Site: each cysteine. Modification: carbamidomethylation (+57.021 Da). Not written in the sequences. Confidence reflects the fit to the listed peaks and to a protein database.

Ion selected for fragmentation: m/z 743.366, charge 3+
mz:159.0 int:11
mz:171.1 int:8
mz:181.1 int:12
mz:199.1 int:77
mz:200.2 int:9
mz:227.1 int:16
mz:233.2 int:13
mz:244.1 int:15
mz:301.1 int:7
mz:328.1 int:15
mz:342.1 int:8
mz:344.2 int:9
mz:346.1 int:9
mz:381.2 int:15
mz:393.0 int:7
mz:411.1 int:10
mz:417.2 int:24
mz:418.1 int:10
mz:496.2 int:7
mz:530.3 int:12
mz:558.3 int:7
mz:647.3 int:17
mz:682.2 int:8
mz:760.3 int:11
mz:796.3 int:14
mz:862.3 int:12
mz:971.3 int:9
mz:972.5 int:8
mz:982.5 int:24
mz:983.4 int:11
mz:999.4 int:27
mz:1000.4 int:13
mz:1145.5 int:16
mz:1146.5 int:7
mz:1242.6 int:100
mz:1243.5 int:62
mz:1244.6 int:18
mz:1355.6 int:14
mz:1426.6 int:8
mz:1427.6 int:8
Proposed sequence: LIDDPTFALPYWNWDHPK
Assignment confidence: secure
Other contenders: none
Modifications: none; Bonds covered: 12 of 17; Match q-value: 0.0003; Neutral mass: 2227.076 Da
Annotation: 159.0 imm. W, 199.1 a2, 227.1 b2, 244.1 y2, 342.1 b3, 381.2 y3, 496.2 y4, 682.2 y5, 796.3 y6, 982.5 y7, 983.4 y7 M+1, 1145.5 y8, 1146.5 y8 M+1, 1242.6 y9, 1243.5 y9 M+1, 1355.6 y10, 1426.6 y11, 1427.6 y11 M+1

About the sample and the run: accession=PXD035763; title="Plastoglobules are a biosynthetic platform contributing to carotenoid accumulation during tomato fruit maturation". The sample originates from Solanum lycopersicum. Recorded for this sample: strain: Micro-Tom; material: fruit plastoglobules. The protease used was trypsin. The experiment used Orbitrap Exploris 480 as its mass spectrometer. Low-resolution MS/MS; allow 0.5 m/z on fragment masses.